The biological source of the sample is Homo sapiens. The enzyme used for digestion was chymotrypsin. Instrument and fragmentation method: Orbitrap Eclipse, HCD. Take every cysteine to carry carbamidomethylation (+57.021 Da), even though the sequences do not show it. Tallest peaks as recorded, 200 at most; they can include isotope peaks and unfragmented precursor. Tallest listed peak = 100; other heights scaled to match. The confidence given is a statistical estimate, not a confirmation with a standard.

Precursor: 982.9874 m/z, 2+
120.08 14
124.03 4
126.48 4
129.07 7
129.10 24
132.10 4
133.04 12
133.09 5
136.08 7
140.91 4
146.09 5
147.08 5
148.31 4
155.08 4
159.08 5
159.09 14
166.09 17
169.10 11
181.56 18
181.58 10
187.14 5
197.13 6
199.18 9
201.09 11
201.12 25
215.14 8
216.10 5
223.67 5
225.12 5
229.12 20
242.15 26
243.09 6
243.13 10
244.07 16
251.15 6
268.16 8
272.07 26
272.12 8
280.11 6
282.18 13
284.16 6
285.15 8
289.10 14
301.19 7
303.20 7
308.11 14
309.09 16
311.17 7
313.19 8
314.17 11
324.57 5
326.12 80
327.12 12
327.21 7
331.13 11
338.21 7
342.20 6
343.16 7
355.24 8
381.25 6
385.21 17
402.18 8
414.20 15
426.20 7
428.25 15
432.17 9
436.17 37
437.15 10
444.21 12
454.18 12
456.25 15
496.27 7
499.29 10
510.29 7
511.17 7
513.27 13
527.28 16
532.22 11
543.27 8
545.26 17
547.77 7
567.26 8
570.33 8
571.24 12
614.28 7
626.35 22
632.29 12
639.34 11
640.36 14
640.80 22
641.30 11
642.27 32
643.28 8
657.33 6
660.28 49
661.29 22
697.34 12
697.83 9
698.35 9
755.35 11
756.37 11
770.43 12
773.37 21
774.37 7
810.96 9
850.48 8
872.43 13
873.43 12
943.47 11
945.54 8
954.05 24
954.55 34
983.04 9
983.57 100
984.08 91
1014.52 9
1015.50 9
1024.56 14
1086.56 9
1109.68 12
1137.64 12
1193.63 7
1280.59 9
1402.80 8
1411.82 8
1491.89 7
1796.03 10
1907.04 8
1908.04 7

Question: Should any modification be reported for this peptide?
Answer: The answer is no.

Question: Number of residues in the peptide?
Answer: Number of residues: 19.

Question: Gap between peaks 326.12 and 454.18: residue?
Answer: That is a gap of 128.06, so it matches glutamine (Q) (residue mass 128.06).

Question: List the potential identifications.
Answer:
1. DLTDSGAIVAAAAEILQCF (0.99)

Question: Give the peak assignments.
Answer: 120.08 imm F, 133.04 imm C(cam), 166.09 y1, 201.12 a2, 216.10 internal SGA, 229.12 b2, 242.15 internal GAI, 272.12 internal AAE, 285.15 internal AAAA, 308.11 y2-H2O, 313.19 internal VAAA, 314.17 internal AEI, 326.12 y2, 327.12 y2 iso1, 331.13 internal DSGA, 343.16 internal AAAE, 355.24 internal ILQ, 385.21 internal AAEI, 402.18 internal LQC, 436.17 y3-H2O, 437.15 y3-NH3, 454.18 y3, 532.22 b5, 567.26 y4, 571.24 b6-H2O, 632.29 a7, 642.27 b7-H2O, 643.28 b7-H2O iso1, 660.28 b7, 661.29 b7 iso1, 755.35 b8-H2O, 773.37 b8, 774.37 b8 iso1, 872.43 b9, 873.43 b9 iso1, 943.47 b10, 1014.52 b11